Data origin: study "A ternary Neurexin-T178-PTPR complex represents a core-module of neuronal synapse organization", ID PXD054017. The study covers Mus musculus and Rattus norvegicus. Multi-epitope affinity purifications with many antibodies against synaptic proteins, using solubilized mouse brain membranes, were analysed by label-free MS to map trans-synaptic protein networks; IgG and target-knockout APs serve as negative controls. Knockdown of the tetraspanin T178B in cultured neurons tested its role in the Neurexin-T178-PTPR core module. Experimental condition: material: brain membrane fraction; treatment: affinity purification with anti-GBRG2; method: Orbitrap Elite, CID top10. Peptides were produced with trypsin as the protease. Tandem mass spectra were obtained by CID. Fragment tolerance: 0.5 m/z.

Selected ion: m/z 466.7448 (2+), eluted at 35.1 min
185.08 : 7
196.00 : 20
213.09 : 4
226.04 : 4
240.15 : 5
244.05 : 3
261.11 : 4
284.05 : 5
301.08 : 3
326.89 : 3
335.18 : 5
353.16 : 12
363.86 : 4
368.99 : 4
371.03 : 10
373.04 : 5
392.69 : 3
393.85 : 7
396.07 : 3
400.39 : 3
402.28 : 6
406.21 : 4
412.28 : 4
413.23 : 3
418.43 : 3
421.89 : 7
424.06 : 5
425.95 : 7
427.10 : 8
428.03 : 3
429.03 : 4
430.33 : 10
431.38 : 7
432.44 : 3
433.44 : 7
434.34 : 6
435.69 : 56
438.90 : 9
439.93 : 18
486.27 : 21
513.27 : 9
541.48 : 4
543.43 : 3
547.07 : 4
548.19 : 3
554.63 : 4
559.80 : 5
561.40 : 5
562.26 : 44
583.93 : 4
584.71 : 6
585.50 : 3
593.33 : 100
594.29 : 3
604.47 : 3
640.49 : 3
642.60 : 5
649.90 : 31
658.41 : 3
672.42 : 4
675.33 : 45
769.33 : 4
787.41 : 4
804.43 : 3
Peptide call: [+27.9949]-TKIDWNK (0.75); else T[+27.9949]KIDWNK (0.10)
The doubt is over which residue is modified.
Precursor neutral mass: 931.475 Da
Annotated peaks for the leading candidate: [(240.15, "b2-H2O"), (261.11, "y2"), (353.16, "b3-H2O"), (371.03, "b3"), (430.33, "y3-NH3"), (486.27, "b4"), (562.26, "y4"), (672.42, "b5"), (675.33, "y5"), (769.33, "b6-NH3")]